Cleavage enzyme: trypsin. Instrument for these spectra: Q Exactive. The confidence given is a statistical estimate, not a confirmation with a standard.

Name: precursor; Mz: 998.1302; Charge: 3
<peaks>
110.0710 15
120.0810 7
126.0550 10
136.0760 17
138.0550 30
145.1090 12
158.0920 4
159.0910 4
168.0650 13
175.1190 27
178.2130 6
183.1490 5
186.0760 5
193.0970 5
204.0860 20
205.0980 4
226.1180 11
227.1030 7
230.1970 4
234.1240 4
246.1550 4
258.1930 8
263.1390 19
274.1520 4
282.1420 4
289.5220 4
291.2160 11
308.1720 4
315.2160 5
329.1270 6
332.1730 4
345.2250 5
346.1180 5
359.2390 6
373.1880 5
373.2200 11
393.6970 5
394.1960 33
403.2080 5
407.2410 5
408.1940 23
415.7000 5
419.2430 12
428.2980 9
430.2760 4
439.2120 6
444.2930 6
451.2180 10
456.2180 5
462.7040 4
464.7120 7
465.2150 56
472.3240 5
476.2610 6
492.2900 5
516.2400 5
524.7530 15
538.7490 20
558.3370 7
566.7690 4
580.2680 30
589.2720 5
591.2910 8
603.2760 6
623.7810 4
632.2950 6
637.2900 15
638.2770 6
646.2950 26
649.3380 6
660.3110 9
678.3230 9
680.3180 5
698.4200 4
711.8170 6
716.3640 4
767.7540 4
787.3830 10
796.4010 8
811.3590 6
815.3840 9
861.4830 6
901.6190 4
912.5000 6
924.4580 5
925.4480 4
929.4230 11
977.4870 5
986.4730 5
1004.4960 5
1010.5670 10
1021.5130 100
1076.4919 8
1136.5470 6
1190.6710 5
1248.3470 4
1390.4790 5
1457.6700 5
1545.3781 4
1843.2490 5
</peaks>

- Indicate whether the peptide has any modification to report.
  Yes. On the peptide: an iTRAQ 4-plex tag on the N-terminus and dioxidation on W3.

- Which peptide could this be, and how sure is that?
  [iTRAQ4plex]-LDW[Dioxidation]SHNFTNMLGYTDPQFTELMR
Estimated confidence: very likely

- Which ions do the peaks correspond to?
  110.0710 imm. H | 120.0810 imm. F | 136.0760 imm. Y | 145.1090 tag ion | 158.0920 y(1)-NH3 | 159.0910 imm. W | 175.1190 y(1) | 226.1180 int(PQ) | 230.1970 a(1) | 258.1930 b(1) | 345.2250 a(2) | 373.1880 int(PQF) | 373.2200 b(2) | 408.1940 b(5)^2 | 419.2430 y(3) | 465.2150 b(6)^2 | 538.7490 b(7)^2 | 580.2680 b(8)-H2O^2 | 589.2720 b(8)^2 | 591.2910 b(3) | 603.2760 int(PQFTE) | 637.2900 b(9)-H2O^2 | 646.2950 b(9)^2 | 649.3380 y(5) | 660.3110 b(4)-H2O | 678.3230 b(4) | 711.8170 b(10)^2 | 716.3640 int(PQFTEL) | 787.3830 a(5) | 796.4010 y(6) | 815.3840 b(5) | 924.4580 y(7) | 929.4230 b(6) | 1004.4960 y(8)-NH3 | 1021.5130 y(8) | 1076.4919 b(7) | 1136.5470 y(9) | 1457.6700 y(12)

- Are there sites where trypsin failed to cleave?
  No missed cleavages.

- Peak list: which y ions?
  y1, y3, y5, y6, y7, y8, y9 and y12.

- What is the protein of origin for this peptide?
  Citrate synthase, mitochondrial (Cs, Q9CZU6), residues 234 to 256; number of other genes with the same peptide: 1.